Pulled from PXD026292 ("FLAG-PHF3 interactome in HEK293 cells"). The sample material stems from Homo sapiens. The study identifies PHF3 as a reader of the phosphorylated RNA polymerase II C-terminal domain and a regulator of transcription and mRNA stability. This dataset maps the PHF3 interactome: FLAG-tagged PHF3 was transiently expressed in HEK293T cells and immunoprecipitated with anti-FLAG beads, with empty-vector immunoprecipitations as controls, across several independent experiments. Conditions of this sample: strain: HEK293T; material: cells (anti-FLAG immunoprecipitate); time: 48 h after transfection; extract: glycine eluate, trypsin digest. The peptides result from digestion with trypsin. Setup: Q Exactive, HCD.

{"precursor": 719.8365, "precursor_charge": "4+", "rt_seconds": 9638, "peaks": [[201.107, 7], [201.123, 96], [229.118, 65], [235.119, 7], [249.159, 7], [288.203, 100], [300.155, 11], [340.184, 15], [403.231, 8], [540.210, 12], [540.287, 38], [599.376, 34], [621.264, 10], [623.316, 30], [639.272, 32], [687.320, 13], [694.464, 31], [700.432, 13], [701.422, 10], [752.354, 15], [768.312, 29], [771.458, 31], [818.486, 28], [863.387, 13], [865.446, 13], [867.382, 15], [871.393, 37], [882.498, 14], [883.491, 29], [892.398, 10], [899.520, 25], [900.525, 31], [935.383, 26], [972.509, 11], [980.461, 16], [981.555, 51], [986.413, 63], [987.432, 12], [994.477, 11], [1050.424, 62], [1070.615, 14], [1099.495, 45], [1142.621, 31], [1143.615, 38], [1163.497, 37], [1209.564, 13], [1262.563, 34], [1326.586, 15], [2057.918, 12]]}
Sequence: VEESGEHVILGTGELYLDC(mmts)VM(ox)HDLR (confidence 0.98)
Modified residues: methylthio (MMTS) blocking on C19 and oxidation on M21 | Formula: C122H194N32O42S3 | Precursor error: -0.7 ppm | Matched intensity: 54% | Backbone bonds with an ion: 13 of 24 | Organism: Homo sapiens
Explained peaks:
201.123 a(2)
229.118 b(2)
288.203 y(2)
300.155 GEL internal
403.231 y(3)
540.287 y(4)
687.320 y(5)
768.312 b(7)
867.382 b(8)
871.393 y(7)-CH4SO
892.398 y(15)++
935.383 y(7)
980.461 b(9)
986.413 y(8)-CH4SO
1050.424 y(8)
1099.495 y(9)-CH4SO
1163.497 y(9)
1262.563 y(10)-CH4SO
1326.586 y(10)